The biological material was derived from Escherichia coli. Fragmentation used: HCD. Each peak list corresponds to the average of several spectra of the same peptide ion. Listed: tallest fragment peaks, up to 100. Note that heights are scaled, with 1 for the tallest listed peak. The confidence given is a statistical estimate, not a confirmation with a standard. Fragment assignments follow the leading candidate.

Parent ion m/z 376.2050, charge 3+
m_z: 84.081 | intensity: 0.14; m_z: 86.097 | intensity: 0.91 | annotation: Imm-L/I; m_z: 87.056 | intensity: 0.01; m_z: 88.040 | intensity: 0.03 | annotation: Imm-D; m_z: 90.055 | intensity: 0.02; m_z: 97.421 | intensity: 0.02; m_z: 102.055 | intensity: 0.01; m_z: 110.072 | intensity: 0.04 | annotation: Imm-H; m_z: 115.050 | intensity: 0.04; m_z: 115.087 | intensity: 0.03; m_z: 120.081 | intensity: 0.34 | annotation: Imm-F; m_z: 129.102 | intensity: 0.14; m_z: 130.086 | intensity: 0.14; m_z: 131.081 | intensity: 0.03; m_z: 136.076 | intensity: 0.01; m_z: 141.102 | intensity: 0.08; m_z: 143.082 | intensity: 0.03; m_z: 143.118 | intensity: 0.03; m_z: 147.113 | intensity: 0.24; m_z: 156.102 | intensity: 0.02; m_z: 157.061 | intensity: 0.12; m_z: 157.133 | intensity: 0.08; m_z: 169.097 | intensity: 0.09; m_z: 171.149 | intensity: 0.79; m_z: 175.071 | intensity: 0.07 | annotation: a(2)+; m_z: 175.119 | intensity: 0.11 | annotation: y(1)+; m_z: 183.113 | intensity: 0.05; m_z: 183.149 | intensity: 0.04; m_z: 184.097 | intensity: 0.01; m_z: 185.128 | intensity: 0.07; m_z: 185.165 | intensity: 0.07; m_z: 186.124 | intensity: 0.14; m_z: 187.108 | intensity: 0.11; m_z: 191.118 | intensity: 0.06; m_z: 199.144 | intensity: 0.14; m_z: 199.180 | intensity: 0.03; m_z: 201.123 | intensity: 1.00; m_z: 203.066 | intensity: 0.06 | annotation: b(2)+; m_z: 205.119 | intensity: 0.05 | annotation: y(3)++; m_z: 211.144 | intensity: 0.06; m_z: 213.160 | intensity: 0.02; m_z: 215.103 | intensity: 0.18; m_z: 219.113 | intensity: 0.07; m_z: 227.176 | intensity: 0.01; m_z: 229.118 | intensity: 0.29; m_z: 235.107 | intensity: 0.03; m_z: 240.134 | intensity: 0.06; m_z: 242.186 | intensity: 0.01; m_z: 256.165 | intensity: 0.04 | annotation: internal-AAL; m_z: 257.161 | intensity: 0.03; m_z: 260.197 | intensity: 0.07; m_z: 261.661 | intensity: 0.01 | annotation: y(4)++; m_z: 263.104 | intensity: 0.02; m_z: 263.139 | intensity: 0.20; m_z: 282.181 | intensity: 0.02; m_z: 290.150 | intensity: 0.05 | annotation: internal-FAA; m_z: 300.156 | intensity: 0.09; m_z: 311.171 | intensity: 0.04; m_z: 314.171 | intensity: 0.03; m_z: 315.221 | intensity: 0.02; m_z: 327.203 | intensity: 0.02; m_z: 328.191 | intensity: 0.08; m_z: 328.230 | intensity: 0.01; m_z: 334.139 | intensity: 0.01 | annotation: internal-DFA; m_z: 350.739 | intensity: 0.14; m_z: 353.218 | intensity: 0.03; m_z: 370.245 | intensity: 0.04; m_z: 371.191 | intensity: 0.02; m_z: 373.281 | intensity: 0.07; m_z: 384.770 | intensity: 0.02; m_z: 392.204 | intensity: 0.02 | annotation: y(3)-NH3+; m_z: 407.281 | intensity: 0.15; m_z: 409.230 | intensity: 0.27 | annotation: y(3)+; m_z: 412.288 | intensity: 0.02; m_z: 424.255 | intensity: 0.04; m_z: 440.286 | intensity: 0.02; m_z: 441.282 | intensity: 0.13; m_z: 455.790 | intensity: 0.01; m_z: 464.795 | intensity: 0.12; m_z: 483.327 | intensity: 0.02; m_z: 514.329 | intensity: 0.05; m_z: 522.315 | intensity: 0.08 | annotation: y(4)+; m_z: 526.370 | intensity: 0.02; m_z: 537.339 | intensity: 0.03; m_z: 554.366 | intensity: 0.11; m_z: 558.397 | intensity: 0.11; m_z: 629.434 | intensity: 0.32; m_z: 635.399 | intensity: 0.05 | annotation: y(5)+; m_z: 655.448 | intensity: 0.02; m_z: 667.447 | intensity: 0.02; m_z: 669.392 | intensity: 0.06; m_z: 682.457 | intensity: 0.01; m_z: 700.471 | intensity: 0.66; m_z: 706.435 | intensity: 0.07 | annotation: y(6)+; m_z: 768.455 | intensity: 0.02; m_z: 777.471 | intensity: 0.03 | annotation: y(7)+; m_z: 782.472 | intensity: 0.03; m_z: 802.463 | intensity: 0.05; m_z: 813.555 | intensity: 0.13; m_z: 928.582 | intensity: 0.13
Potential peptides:
- SDFAALLPHR 0.99
Molecular formula: C51H79N15O14
Explained intensity: 23%
Taxon: Escherichia coli
Order taken from the database: S1-D2, P8-H9